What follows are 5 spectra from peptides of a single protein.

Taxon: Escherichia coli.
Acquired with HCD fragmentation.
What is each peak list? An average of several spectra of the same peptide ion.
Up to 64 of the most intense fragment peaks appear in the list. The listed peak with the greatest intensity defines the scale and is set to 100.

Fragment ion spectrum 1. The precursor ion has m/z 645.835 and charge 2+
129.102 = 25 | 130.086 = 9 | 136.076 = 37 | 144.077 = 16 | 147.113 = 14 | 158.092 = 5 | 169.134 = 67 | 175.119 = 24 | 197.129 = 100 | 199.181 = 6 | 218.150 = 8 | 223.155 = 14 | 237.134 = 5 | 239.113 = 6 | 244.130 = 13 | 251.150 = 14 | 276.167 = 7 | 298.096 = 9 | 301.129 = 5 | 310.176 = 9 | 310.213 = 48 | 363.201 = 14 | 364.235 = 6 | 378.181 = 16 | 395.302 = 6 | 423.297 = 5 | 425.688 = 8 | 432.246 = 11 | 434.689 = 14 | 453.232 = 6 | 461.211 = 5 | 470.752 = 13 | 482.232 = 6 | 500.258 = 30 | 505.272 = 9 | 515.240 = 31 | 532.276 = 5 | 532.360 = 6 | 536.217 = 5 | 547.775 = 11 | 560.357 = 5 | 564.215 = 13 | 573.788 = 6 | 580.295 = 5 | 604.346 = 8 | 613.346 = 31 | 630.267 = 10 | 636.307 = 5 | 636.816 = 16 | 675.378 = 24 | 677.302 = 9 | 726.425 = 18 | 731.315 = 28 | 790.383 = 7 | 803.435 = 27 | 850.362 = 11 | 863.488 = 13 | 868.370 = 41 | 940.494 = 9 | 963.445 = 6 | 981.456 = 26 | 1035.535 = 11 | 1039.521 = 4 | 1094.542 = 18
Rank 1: PVILHTDHC(+57.02)AK - confident, 99%
Peak labels:
147.113  y1
218.150  y2
378.181  y3
515.240  y4
630.267  y5
731.315  y6
868.370  y7
434.689  y7(2+)
981.456  y8
1094.542  y9
547.775  y9(2+)
197.129  b2
310.213  b3
423.297  b4
560.357  b5
129.102  y1-H2O
130.086  y1-NH3
850.362  y7-H2O
425.688  y7-H2O(2+)
963.445  y8-H2O
482.232  y8-H2O(2+)
169.134  a2
395.302  a4
532.360  a5
223.155  int LH-CO
239.113  int HT
251.150  int LH
298.096  int HC(+57.02)
364.235  int ILH

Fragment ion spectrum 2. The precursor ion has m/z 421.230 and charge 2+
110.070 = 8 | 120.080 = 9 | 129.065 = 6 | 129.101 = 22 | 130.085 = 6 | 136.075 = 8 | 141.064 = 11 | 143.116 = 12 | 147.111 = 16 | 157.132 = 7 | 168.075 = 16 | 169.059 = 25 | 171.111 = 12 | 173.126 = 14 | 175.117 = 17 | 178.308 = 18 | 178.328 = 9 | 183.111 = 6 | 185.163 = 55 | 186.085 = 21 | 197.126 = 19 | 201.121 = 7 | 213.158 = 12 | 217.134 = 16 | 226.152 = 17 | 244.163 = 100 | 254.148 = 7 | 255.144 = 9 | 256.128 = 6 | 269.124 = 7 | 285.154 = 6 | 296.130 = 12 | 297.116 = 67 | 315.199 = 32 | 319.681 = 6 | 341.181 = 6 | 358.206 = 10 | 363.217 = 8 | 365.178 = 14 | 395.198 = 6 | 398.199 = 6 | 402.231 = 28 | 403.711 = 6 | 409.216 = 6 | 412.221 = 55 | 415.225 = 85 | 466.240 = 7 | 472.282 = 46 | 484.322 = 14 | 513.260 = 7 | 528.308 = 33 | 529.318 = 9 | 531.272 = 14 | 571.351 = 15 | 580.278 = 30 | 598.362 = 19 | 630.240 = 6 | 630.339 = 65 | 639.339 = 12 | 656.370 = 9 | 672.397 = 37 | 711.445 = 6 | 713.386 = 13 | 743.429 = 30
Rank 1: QGQLGNPK - confident, 99%
Peak labels:
147.111  y1
244.163  y2
358.206  y3
415.225  y4
528.308  y5
656.370  y6
713.386  y7
186.085  b2
129.101  y1-H2O
130.085  y1-NH3
226.152  y2-H2O
341.181  y3-NH3
398.199  y4-NH3
639.339  y6-NH3
168.075  b2-H2O
169.059  b2-NH3
296.130  b3-H2O
297.116  b3-NH3
409.216  b4-H2O
466.240  b5-H2O
580.278  b6-H2O
412.221  prec-H2O(2+)
143.116  int LG-CO
171.111  int LG
269.124  int GNP
285.154  int LGN
529.318  y5 13C

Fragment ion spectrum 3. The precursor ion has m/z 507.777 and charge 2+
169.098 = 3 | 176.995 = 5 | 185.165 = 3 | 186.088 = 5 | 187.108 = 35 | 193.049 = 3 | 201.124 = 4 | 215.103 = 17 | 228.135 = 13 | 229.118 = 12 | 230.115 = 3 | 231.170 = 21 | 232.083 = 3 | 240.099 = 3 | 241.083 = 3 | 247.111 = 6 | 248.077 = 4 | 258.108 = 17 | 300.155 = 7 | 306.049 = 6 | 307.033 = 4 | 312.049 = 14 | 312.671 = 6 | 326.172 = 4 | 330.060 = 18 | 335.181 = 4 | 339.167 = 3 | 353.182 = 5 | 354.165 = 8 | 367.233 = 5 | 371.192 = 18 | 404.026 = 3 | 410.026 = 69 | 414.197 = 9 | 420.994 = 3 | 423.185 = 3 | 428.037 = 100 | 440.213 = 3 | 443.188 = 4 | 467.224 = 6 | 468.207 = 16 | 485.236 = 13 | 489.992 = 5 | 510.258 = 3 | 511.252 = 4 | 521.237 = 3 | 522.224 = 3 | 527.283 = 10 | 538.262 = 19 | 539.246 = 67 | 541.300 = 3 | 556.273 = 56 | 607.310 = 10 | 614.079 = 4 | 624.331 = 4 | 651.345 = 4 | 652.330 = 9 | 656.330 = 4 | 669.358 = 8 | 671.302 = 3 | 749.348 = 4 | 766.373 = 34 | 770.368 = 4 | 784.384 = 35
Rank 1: QELNAIDVL - confident, 99%
Peak labels:
231.170  y2
258.108  b2
371.192  b3
485.236  b4
556.273  b5
669.358  b6
784.384  b7
240.099  b2-H2O
241.083  b2-NH3
353.182  b3-H2O
354.165  b3-NH3
467.224  b4-H2O
468.207  b4-NH3
538.262  b5-H2O
539.246  b5-NH3
651.345  b6-H2O
652.330  b6-NH3
766.373  b7-H2O
230.115  a2
186.088  int NA
187.108  int DV-CO
201.124  int ID-CO
215.103  int DV
228.135  int LN
229.118  int ID
300.155  int AID
414.197  int NAID

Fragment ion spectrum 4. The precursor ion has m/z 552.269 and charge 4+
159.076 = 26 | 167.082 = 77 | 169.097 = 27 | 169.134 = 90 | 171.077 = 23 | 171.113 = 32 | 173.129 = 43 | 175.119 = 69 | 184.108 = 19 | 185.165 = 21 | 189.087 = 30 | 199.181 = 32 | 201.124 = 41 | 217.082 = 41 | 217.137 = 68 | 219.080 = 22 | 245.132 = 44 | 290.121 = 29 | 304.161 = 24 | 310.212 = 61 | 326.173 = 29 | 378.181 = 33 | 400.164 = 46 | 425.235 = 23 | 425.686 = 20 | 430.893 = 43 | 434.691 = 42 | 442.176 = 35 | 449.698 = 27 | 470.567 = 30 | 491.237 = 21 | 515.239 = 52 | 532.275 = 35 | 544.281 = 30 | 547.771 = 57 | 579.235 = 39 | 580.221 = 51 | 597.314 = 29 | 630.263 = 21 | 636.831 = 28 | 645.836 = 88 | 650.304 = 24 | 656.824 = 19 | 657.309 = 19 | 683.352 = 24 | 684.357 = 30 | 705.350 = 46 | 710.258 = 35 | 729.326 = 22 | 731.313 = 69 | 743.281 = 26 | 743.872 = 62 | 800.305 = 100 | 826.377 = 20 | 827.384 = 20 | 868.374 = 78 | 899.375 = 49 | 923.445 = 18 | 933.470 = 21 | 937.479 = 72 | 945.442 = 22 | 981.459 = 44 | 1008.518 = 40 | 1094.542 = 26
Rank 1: QMAEHYGVPVILHTDHC(+57.02)AK - confident, 99%
Peak labels:
378.181  y3
515.239  y4
630.263  y5
731.313  y6
868.374  y7
434.691  y7(2+)
981.459  y8
491.237  y8(2+)
1094.542  y9
547.771  y9(2+)
597.314  y10(2+)
645.836  y11(2+)
430.893  y11(3+)
201.124  y2-NH3
425.686  y7-H2O(2+)
636.831  y11-H2O(2+)
442.176  b4-H2O
579.235  b5-H2O
580.221  b5-NH3
743.281  b6-NH3
800.305  b7-NH3
400.164  b7-H2O(2+)
899.375  b8-NH3
449.698  b8-H2O(2+)
189.087  int TD-CO
217.082  int TD
310.212  int PVI

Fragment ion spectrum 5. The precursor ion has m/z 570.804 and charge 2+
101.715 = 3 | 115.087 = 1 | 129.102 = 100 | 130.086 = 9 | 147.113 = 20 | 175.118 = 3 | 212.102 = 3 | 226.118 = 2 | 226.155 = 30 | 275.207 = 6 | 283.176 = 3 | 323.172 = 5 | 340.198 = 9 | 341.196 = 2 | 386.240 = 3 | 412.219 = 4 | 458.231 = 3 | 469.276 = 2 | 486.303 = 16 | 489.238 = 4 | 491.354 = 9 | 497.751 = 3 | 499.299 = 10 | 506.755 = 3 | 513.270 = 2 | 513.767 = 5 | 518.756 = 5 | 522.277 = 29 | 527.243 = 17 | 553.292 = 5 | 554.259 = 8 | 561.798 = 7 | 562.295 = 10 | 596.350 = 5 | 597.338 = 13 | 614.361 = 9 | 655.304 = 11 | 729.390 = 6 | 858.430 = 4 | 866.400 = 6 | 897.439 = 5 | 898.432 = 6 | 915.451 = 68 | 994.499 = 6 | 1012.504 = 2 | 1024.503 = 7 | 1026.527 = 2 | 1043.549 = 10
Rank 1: PKGEDQPNKK - confident, 99%
Peak labels:
147.113  y1
275.207  y2
486.303  y4
614.361  y5
729.390  y6
858.430  y7
915.451  y8
458.231  y8(2+)
1043.549  y9
522.277  y9(2+)
226.155  b2
283.176  b3
412.219  b4
527.243  b5
655.304  b6
866.400  b8
994.499  b9
497.751  b9(2+)
129.102  y1-H2O
130.086  y1-NH3
469.276  y4-NH3
597.338  y5-NH3
897.439  y8-H2O
898.432  y8-NH3
1026.527  y9-NH3
513.270  y9-H2O(2+)
513.767  y9-NH3(2+)
489.238  b9-NH3(2+)
561.798  prec-H2O(2+)
562.295  prec-NH3(2+)
212.102  int PN
226.118  int QP
340.198  int PNK
341.196  int PNK 13C

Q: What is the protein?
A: Fructose-bisphosphate aldolase class 2 (fbaA, P0AB71).

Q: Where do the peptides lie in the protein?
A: QMAEHYGVPVILHTDHCAK (96-114), PVILHTDHCAK (104-114), QGQLGNPK (312-319), PKGEDQPNKK (318-327), QELNAIDVL (351-359).

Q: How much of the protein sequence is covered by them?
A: The protein has 359 residues and they cover 44 of them (12%).